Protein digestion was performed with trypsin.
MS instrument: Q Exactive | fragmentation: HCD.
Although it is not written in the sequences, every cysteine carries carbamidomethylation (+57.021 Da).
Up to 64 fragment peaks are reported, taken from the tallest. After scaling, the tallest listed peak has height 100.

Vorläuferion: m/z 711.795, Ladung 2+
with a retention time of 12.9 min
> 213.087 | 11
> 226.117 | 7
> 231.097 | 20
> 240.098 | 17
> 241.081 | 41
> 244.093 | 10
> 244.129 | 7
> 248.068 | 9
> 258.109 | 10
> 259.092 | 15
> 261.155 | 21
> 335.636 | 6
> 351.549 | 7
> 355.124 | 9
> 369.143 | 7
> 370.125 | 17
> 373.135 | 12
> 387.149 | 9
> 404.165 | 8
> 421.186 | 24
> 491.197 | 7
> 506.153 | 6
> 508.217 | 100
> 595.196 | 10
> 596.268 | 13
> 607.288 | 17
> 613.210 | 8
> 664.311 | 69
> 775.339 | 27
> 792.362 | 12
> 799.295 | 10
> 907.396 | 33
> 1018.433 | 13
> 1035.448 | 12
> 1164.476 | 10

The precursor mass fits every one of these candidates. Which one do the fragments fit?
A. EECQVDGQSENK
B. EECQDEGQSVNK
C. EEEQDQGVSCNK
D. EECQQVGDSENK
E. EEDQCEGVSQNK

Option C. A count of matched b and y ions gives 3 for A, 3 for B, 10 for C, 3 for D and 3 for E.

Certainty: almost certain
Marked peaks: 261.155: y2, 421.186: y3, 508.217: y4, 607.288: y5, 664.311: y6, 792.362: y7, 907.396: y8, 1035.448: y9, 1164.476: y10, 259.092: b2, 244.129: y2-NH3, 404.165: y3-NH3, 491.197: y4-NH3, 775.339: y7-NH3, 1018.433: y9-NH3, 241.081: b2-H2O, 370.125: b3-H2O, 613.210: b5-H2O, 231.097: a2, 240.098: internal-EQ-H2O, 244.093: internal-QD, 248.068: internal-SC, 258.109: internal-EQ, 355.124: internal-EQD-H2O, 369.143: internal-EEQ-H2O, 373.135: internal-EQD, 387.149: internal-EEQ